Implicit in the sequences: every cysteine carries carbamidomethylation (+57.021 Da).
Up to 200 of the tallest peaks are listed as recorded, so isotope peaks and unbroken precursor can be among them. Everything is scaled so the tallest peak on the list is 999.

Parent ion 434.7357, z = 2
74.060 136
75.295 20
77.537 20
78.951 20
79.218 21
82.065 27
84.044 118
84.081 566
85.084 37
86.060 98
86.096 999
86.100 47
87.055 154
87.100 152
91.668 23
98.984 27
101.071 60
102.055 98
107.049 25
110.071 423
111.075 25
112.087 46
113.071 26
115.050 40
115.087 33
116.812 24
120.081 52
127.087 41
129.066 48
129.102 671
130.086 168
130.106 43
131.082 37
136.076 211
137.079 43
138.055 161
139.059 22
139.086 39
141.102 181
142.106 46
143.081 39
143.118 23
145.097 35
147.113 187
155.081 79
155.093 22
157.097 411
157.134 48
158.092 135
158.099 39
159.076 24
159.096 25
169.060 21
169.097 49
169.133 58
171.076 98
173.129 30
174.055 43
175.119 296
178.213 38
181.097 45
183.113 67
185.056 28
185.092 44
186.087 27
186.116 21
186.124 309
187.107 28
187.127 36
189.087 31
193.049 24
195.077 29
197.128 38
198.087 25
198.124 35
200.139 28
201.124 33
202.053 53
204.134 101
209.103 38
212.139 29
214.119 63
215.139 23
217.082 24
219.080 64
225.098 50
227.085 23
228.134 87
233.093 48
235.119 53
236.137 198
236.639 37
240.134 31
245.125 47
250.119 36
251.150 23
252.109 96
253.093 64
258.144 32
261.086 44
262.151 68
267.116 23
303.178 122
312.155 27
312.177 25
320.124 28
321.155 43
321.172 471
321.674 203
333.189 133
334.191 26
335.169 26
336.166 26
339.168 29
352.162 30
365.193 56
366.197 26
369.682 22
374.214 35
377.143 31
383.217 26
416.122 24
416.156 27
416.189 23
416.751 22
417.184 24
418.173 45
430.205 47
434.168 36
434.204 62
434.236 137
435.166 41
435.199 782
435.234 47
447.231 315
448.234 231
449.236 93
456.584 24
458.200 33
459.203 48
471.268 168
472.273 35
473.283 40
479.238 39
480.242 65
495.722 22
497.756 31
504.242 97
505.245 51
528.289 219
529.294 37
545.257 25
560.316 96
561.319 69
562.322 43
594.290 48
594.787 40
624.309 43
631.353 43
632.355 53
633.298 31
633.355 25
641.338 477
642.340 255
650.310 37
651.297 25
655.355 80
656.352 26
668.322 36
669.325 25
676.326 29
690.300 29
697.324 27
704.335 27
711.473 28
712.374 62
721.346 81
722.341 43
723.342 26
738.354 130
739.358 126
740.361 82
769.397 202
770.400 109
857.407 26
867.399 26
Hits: no reliable match

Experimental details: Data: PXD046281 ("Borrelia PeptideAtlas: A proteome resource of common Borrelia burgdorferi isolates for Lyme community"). In terms of species, the sample is from Borreliella burgdorferi. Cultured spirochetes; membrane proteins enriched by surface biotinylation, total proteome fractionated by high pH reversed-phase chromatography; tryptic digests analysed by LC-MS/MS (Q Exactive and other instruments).